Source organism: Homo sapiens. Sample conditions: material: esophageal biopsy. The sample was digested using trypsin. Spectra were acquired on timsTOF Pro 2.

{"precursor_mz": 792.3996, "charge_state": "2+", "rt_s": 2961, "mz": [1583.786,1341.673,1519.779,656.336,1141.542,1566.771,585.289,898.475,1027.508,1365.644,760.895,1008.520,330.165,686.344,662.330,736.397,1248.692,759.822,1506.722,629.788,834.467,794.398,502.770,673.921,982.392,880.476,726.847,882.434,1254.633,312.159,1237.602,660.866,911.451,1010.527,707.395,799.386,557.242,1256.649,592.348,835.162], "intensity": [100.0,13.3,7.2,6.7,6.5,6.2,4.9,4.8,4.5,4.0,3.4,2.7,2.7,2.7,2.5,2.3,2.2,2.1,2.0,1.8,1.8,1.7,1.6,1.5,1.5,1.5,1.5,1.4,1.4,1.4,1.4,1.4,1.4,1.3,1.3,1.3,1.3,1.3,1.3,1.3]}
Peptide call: IESLNEELAYM[Oxidation]KK
ID confidence: 99%
Chemical formula: C69H114N16O24S
Theoretical neutral mass: 1582.7913 Da
Precursor mass error: -4.2 ppm
Share of listed intensity explained: 73%
Backbone bonds with an ion: 6 of 12
Measured neutral mass: 1582.785 Da
Peptide ends: one end was not made by the enzyme
Labelled peaks: 1583.786 [precursor] | 1341.673 [y11] | 656.336 [y5] | 1141.542 [y9] | 898.475 [y7] | 1027.508 [y8] | 330.165 [b3] | 686.344 [b6] | 662.330 [y11-H2O++] | 834.467 [y7-CH4SO] | 880.476 [y7-H2O] | 726.847 [y12-H2O++] | 1254.633 [y10] | 312.159 [b3-H2O] | 1237.602 [y10-NH3] | 911.451 [b8-NH3]